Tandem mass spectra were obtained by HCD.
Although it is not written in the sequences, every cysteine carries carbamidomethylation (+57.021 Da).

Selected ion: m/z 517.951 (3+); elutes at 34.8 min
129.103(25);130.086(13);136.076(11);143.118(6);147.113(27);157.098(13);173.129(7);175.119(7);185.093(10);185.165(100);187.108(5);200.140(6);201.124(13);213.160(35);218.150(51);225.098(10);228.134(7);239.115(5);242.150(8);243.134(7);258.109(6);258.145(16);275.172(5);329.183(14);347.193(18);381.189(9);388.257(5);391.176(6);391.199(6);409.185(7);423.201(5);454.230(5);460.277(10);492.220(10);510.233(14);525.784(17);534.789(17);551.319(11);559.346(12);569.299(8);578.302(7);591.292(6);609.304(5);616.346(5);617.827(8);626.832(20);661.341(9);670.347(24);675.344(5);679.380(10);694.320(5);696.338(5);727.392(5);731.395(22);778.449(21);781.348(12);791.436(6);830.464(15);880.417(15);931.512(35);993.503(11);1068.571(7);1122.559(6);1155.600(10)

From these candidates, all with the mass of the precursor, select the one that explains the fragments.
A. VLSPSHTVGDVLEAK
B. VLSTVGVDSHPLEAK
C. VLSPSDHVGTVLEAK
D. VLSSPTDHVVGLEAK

A (VLSPSHTVGDVLEAK). b and y ions with a match: 16 for A, 7 for B, 13 for C and 9 for D.

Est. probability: 99%
Fragment ions: 129.103 = y1-H2O | 130.086 = y1-NH3 | 147.113 = y1 | 157.098 = int. VG | 185.093 = int. SP | 185.165 = a2 | 200.140 = y2-H2O | 201.124 = y2-NH3 | 213.160 = b2 | 218.150 = y2 | 225.098 = int. SH | 239.115 = int. HT | 243.134 = int. LE | 329.183 = y3-H2O | 347.193 = y3 | 409.185 = int. SPSH | 423.201 = int. PSHT | 460.277 = y4 | 525.784 = y10-H2O²⁺ | 534.789 = y10²⁺ | 559.346 = y5 | 569.299 = y11-H2O²⁺ | 578.302 = y11²⁺ | 617.827 = y12-H2O²⁺ | 626.832 = y12²⁺ | 661.341 = y13-H2O²⁺ | 670.347 = y13²⁺ | 731.395 = y7 | 830.464 = y8 | 931.512 = y9 | 993.503 = b10 | 1068.571 = y10 | 1155.600 = y11
Probably co-isolated: SGIVQYLQK, 2+, precursor 518.30. Ions: 258.145 = b3 | 275.172 = y2 | 388.257 = y3 | 551.319 = y4 | 679.380 = y5 | 778.449 = y6